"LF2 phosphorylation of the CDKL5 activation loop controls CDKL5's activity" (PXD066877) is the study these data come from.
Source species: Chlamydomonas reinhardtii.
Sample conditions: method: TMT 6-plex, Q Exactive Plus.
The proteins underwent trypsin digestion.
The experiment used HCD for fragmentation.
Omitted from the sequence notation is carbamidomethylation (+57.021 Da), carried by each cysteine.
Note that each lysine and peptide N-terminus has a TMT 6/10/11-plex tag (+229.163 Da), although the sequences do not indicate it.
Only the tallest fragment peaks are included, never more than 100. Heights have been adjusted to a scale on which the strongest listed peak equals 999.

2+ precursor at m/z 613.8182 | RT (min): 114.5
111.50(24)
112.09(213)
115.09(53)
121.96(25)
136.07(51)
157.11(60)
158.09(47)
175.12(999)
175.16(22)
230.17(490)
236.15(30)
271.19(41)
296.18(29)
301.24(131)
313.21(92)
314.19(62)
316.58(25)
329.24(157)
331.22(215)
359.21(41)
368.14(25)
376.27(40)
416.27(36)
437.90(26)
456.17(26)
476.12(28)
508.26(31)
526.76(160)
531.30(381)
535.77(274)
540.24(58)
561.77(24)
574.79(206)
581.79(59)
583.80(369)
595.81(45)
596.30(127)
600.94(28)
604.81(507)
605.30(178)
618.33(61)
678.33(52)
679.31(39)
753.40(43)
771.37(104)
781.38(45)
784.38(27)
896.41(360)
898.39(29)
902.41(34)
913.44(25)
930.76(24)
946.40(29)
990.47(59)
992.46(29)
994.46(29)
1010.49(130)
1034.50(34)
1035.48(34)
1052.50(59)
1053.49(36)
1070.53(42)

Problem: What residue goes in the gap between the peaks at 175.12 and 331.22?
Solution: Gap 156.10: arginine (R), residue mass 156.10.

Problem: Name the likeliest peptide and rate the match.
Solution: VSDSYDRR
How sure: almost certain

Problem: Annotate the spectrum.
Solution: immonium R-NH3 = 112.09, immonium Y = 136.07, y1-H2O = 157.11, y1-NH3 = 158.09, y1 = 175.12, tag ion = 230.17, a1 = 301.24, y2-H2O = 313.21, y2-NH3 = 314.19, b1 = 329.24, y2 = 331.22, b2 = 416.27, b7^2 = 526.76, b3 = 531.30, precursor-H2O^2 = 604.81, precursor-NH3^2 = 605.30, b4 = 618.33, y5-H2O = 678.33, y5-NH3 = 679.31, a5 = 753.40, b5 = 781.38, b6 = 896.41, y7 = 898.39, b7-H2O = 1034.50, b7-NH3 = 1035.48, b7 = 1052.50